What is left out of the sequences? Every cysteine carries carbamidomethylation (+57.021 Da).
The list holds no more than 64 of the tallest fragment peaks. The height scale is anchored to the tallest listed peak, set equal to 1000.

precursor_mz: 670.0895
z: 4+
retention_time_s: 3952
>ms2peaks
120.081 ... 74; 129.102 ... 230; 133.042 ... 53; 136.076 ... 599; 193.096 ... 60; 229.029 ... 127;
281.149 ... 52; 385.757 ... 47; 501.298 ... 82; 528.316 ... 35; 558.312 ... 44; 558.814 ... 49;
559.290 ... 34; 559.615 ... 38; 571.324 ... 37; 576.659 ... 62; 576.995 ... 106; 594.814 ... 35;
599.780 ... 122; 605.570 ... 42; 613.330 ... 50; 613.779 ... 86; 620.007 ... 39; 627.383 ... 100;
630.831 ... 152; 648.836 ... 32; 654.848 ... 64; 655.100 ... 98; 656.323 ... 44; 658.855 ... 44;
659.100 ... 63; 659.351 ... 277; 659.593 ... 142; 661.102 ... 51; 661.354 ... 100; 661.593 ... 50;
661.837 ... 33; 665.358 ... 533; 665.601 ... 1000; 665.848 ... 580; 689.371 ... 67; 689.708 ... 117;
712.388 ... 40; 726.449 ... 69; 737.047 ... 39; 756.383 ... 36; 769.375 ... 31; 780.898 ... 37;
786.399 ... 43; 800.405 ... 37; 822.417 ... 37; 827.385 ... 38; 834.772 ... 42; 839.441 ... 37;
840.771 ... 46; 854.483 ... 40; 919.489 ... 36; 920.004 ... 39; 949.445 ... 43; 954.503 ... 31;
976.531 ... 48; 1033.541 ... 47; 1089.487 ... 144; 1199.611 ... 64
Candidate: KGQTLVVQFTVKHEQNIDCGGGYV
Confidence in the match: 0.90
Modifications: only the fixed ones; Theoretical neutral mass: 2676.3330 Da; Explained intensity: 44%; Organism: Homo sapiens
Fragment annotation:
- 120.081: immonium F
- 133.042: immonium C(cam)
- 136.076: immonium Y
- 281.149: y2
- 501.298: b9^2
- 528.316: b5
- 613.330: b16^3
- 627.383: b6
- 665.601: parent-H2O^4
- 665.848: parent-H2O^4 isotope
- 689.371: b18^3
- 689.708: b18^3 isotope
- 726.449: b7
- 919.489: b16^2
- 1033.541: b18^2

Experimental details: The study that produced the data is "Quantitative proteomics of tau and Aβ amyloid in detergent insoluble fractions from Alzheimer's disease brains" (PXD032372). Sample origin: Homo sapiens. Proteins were subjected to digestion with Lys-N. The peptide ions were fragmented by HCD; the mass spectrometer was Orbitrap Eclipse.